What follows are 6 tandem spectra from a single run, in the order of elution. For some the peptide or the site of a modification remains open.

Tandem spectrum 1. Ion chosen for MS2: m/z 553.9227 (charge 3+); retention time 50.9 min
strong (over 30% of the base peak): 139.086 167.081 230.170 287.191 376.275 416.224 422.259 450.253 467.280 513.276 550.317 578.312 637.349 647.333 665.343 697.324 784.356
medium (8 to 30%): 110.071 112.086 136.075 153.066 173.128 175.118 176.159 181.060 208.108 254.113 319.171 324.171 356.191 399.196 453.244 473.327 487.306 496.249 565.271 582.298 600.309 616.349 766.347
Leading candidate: (+229.16)-GYQSLSDS(+79.97)PPGSR, probability 0.70 / (+229.16)-GYQSLS(+79.97)DSPPGSR, probability 0.30
Localization is not certain.
Measured neutral mass: 1658.746 Da
Peak assignments (top candidate): 112.09 -> immonium R-17, 136.08 -> immonium Y, 175.12 -> y1, 230.17 -> whole tag, 287.19 -> b1, 319.17 -> y3, 399.20 -> y4-17, 416.22 -> y4, 422.26 -> a2, 450.25 -> b2, 496.25 -> y5-17, 513.28 -> y5, 550.32 -> a3, 578.31 -> b3, 582.30 -> y6-98, 637.35 -> a4, 647.33 -> b4-18, 665.34 -> b4, 697.32 -> y7-98, 784.36 -> y8-98

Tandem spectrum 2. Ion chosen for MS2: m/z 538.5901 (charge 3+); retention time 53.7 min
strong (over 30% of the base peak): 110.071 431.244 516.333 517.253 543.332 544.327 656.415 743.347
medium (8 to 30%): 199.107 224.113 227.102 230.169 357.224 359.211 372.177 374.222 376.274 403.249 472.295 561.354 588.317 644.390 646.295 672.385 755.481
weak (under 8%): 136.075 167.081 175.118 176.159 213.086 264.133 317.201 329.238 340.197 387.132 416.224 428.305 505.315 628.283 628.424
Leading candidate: (+229.16)-SGGLQTPEC(+57.02)LS(+79.97)R, probability 0.99
Mass error: +0.1 ppm | Matched intensity: 62% | Measured neutral mass: 1612.748 Da
Peak assignments: 175.12 -> y1, 199.11 -> internal TP, 227.10 -> internal PE, 230.17 -> whole tag, 317.20 -> b1, 357.22 -> y3-98, 372.18 -> y6-98^2+, 374.22 -> b2, 387.13 -> internal PEC(+57.02), 403.25 -> a3, 431.24 -> b3, 516.33 -> a4, 517.25 -> y4-98, 544.33 -> b4, 644.39 -> a5, 646.30 -> y5-98, 672.39 -> b5, 743.35 -> y6-98

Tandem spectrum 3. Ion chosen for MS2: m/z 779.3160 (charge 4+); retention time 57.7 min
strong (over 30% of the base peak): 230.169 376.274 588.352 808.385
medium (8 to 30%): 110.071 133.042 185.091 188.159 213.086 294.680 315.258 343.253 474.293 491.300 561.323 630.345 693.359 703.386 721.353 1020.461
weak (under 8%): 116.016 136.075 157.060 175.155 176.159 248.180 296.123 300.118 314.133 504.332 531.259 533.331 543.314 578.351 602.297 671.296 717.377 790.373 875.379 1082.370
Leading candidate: (+229.16)-IMSC(+57.02)SPDTQC(+57.02)S(+79.97)RDHS(+79.97)MEDPDK(+229.16), probability 0.65 / (+229.16)-IMSC(+57.02)SPDT(+79.97)QC(+57.02)SRDHS(+79.97)MEDPDK(+229.16), probability 0.25 / (+229.16)-IMSC(+57.02)SPDT(+79.97)QC(+57.02)S(+79.97)RDHSMEDPDK(+229.16), probability 0.05
Localization is not certain.
Measured neutral mass: 3113.235 Da
Peak assignments (top candidate): 110.07 -> immonium H, 133.04 -> immonium C(cam), 185.09 -> internal SP, 213.09 -> internal PD, 230.17 -> whole tag, 294.68 -> y3^2+, 296.12 -> internal PDT-18, 300.12 -> internal SPD, 314.13 -> internal PDT, 315.26 -> a1, 343.25 -> b1, 376.27 -> y1, 474.29 -> b2, 491.30 -> y2, 533.33 -> a3, 543.31 -> b3-18, 561.32 -> b3, 588.35 -> y3, 693.36 -> a4, 721.35 -> b4, 790.37 -> b5-18, 808.39 -> b5, 875.38 -> b13-98^2+, 1020.46 -> b7

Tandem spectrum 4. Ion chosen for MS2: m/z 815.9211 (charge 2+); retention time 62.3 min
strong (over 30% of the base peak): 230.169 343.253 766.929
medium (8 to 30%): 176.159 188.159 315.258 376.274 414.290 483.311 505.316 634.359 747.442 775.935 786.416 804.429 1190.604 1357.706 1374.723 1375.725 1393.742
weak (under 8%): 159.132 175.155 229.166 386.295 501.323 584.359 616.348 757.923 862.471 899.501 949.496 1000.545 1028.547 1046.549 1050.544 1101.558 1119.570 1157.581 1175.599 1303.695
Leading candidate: (+229.16)-LAS(+79.97)TSDIEEK(+229.16), probability 0.80 / (+229.16)-LAST(+79.97)SDIEEK(+229.16), probability 0.15
Localization is not certain.
Measured neutral mass: 1629.828 Da
Peak assignments (top candidate): 230.17 -> whole tag, 315.26 -> a1, 343.25 -> b1, 376.27 -> y1, 386.30 -> a2, 414.29 -> b2, 483.31 -> b3-98, 505.32 -> y2, 584.36 -> b4-98, 616.35 -> y3-18, 634.36 -> y3, 747.44 -> y4, 766.93 -> prec-98^2+, 786.42 -> b6-98, 862.47 -> y5, 899.50 -> b7-98, 949.50 -> y6, 1028.55 -> b8-98, 1050.54 -> y7, 1119.57 -> y8-98, 1157.58 -> b9-98, 1190.60 -> y9-98

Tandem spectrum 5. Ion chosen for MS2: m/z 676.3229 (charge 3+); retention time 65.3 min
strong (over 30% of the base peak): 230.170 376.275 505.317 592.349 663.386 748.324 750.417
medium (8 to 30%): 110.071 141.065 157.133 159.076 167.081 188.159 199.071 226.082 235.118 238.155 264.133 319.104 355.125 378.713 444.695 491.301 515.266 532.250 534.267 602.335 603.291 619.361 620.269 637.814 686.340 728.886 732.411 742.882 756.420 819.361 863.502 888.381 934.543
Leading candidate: (+42.01)-SSSS(+79.97)PPAGAASAAISASEK(+229.16), probability 0.45 / (+42.01)-SSSSPPAGAAS(+79.97)AAISASEK(+229.16), probability 0.15 / (+42.01)-SS(+79.97)SSPPAGAASAAISASEK(+229.16), probability 0.15 / (+42.01)-S(+79.97)SSSPPAGAASAAISASEK(+229.16), probability 0.10 / something else, probability 0.15
Localization is not certain.
Measured neutral mass: 2025.947 Da
Peak assignments (top candidate): 141.07 -> internal AS-18, 159.08 -> internal AS, 199.07 -> b2-18, 230.17 -> whole tag, 376.28 -> y1, 505.32 -> y2, 592.35 -> y3, 663.39 -> y4, 732.41 -> y5-18, 750.42 -> y5, 863.50 -> y6, 934.54 -> y7

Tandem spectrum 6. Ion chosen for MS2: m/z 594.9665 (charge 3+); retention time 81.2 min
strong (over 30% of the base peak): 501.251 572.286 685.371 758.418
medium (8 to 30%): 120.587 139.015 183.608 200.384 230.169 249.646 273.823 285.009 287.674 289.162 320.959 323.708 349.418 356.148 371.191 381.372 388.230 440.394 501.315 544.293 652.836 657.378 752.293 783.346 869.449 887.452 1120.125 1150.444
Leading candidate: (+229.16)-SDS(+79.97)ALLEGAELVNR, probability 0.70 / (+229.16)-S(+79.97)DSALLEGAELVNR, probability 0.25
Localization is not certain.
Measured neutral mass: 1781.878 Da
Peak assignments (top candidate): 230.17 -> whole tag, 289.16 -> y2, 371.19 -> internal LEGA, 388.23 -> y3, 501.25 -> b3-98, 501.32 -> y4, 572.29 -> b4-98, 685.37 -> b5-98, 758.42 -> y7, 783.35 -> b5, 869.45 -> y8-18, 887.45 -> y8

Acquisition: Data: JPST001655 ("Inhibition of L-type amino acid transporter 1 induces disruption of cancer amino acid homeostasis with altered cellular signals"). The origin of the sample is Homo sapiens. Tryptic phosphopeptides enriched by Fe(III)-IMAC, TMT 10-plex labeled, mixed, high pH C18 fractionated; nano LC-MS/MS on Q Exactive, MS2-based TMT quantitation. Protease for the digest: trypsin. These spectra were measured on Q Exactive.